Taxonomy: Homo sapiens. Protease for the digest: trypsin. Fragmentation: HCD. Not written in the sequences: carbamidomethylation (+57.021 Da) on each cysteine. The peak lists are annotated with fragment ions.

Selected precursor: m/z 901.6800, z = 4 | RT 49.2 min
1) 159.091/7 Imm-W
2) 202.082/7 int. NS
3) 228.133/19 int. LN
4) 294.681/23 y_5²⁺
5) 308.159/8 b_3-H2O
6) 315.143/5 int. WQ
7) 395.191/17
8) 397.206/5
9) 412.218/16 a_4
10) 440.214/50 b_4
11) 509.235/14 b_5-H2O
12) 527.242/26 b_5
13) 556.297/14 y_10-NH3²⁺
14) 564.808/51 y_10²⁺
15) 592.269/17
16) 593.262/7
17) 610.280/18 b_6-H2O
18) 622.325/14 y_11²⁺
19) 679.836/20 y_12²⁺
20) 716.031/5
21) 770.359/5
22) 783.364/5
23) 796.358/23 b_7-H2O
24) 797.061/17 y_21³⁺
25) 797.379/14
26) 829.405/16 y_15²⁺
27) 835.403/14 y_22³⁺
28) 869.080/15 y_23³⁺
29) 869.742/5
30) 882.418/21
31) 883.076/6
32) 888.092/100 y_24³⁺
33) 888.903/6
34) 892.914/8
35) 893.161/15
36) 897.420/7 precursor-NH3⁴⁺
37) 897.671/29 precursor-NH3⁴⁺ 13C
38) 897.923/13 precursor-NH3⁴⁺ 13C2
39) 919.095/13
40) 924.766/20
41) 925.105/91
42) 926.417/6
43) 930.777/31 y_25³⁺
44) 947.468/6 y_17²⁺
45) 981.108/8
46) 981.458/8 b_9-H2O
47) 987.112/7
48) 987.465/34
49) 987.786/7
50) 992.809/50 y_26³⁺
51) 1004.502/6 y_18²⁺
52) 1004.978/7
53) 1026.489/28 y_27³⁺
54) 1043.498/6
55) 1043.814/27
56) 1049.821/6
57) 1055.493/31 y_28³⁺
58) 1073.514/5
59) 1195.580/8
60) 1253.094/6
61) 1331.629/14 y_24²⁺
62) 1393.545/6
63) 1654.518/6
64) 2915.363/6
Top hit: (-17.03)-QTLNSTWQGTDLMHNHVLADDDQPSLDSLGRR
Assignment confidence: 0.90
PTMs: cyclisation to pyroglutamate on the N-terminus
Elemental formula: C151H235N47O54S
Precursor error: +2.8 ppm
Matched intensity: 64%
Backbone bonds with an ion: 15 of 31
Measured neutral mass: 3602.691 Da
Residues whose order the peaks leave open: Q1-N4, L12-H14, H16-V17, L18-D20, Q23-D27, S28-R32